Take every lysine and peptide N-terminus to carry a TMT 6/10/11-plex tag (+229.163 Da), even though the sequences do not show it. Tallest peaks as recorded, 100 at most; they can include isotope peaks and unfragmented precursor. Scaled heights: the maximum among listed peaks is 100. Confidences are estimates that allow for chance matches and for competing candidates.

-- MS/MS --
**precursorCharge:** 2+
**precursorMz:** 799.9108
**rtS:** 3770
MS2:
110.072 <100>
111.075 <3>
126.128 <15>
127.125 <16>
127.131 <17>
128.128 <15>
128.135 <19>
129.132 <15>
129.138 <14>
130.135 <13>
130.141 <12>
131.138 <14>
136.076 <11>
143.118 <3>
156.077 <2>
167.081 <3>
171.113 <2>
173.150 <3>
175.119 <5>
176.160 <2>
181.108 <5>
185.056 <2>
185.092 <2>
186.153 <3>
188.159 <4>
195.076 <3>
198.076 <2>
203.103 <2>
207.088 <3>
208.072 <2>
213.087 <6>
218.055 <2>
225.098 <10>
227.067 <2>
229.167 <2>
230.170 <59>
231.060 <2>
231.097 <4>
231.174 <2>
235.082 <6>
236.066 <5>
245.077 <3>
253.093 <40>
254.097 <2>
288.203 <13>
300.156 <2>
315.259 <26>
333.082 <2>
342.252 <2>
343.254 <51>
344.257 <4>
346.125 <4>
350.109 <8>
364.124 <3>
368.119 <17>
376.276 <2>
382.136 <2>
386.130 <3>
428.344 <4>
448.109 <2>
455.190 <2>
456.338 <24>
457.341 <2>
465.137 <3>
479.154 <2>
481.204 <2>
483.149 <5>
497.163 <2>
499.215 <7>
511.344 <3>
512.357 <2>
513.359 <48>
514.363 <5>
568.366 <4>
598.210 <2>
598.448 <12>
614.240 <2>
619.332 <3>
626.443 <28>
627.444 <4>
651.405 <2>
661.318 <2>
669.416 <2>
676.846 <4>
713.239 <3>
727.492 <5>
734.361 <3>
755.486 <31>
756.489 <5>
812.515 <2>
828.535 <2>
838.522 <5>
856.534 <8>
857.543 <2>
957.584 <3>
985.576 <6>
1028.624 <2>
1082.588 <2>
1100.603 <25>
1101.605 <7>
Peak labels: H immonium 110.072, H immonium isotope 111.075, reporter ion 126.128, reporter ion 127.125, reporter ion 127.131, reporter ion 128.128, reporter ion 128.135, reporter ion 129.132, reporter ion 129.138, reporter ion 130.135, reporter ion 130.141, reporter ion 131.138, LG-CO internal 143.118, LG internal 171.113, ET-CO internal 203.103, ET-H2O internal 213.087, DH-CO internal 225.098, ED-H2O internal 227.067, tag ion 230.170, DD internal 231.060, ET internal 231.097, tag ion isotope 231.174, ED internal 245.077, DH internal 253.093, DH internal isotope 254.097, GIE internal 300.156, a1 315.259, b1 343.254, b1 isotope 344.257, TED internal 346.125, EDH-H2O internal 364.124, DHD internal 368.119, EDH internal 382.136, a2 428.344, b2 456.338, b2 isotope 457.341, y4-H2O 481.204, DHDD internal 483.149, EDHD internal 497.163, y4 499.215, b3 513.359, b3 isotope 514.363, a4 598.448, y5 614.240, b9++ 619.332, b4 626.443, b4 isotope 627.444, b10++ 676.846, a5 727.492, b11++ 734.361, b5 755.486, b5 isotope 756.489, a6 828.535, b6-H2O 838.522, b6 856.534, b6 isotope 857.543, a7 957.584, b7 985.576, b8-H2O 1082.588, b8 1100.603, b8 isotope 1101.605
Match: LLGIETEDHDDL
Estimated confidence: high, 99%
Theoretical neutral mass: 1597.8038 Da; Error: +2.0 ppm; Intensity explained: 86%; Cleavages seen: 11 of 11; Measured neutral mass: 1597.807 Da; Residues the ladder does not order: none

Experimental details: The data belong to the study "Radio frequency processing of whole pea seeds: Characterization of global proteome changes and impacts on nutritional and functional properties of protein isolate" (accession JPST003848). In terms of species, the sample is from Lathyrus oleraceus subsp. oleraceus. The sample: material: seed protein isolate. Proteolysis: trypsin. Instrument and fragmentation method: Q Exactive, HCD.